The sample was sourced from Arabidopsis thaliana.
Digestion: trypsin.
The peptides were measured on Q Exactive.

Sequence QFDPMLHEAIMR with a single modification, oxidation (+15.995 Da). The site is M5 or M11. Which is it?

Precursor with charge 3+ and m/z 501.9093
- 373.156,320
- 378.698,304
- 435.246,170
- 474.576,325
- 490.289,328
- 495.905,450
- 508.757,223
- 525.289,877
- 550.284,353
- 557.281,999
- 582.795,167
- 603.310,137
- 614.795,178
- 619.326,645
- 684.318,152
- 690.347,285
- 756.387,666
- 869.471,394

Placement on M5 fits y5 at 619.326, y6 at 756.387 and y7 at 869.471; placement on M11 does not. Site assignment: M5 (QFDPM(ox)LHEAIMR).

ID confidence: secure, 99%
Interpreted peaks:
y4 490.289
y5 619.326
y6 756.387
y6++ 378.698
y7 869.471
y8++ 508.757
y9++ 557.281
y10++ 614.795
y10-CH4SO++ 582.795
b3-H2O 373.156
precursor-H2O+++ 495.905